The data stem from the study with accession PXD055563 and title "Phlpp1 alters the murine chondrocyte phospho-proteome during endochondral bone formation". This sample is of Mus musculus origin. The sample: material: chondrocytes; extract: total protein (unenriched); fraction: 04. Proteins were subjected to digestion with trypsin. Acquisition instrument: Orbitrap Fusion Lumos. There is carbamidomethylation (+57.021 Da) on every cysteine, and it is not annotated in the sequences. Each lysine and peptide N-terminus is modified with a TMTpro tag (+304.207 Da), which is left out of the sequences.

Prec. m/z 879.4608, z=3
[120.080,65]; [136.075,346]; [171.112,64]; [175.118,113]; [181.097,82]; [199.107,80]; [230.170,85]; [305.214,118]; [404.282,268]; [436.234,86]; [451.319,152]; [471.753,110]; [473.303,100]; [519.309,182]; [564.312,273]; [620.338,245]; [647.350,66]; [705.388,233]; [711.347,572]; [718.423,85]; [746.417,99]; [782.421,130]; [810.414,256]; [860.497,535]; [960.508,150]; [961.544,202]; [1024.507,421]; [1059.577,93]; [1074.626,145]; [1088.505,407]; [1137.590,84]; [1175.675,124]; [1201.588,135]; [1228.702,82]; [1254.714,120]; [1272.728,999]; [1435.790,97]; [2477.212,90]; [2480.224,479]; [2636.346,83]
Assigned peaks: imm. Y (136.075), internal AV (171.112), y1 (175.118), internal PT-H2O (181.097), internal PT (199.107), whole tag (305.214), b1 (404.282), b2 (564.312), b3-CH4SO (647.350), b3 (711.347), y7-NH3 (746.417), a4 (782.421), b4 (810.414), y8 (860.497), y9 (961.544), b6-CH4SO (1024.507), y10 (1074.626), b6 (1088.505), b7-CH4SO (1137.590), y11 (1175.675), b7 (1201.588), y12-H2O (1254.714), y12 (1272.728), y13 (1435.790)
Best candidate: VCM[Oxidation]VYDLYPTLTPLAVAYAR
Match confidence: very strong
Other contenders: none in contention
Molecular formula: C115[13C]7H191N25[15N]2O33S2; Precursor error: -4.1 ppm; Share of listed intensity explained: 71%; Backbone bonds with an ion: 12 of 19; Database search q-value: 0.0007; Source protein: Bifunctional purine biosynthesis protein ATIC (Atic, Q9CWJ9); Measured neutral mass: 2635.361 Da; Order not fixed by the main ion series: Y5-D6, P13-A19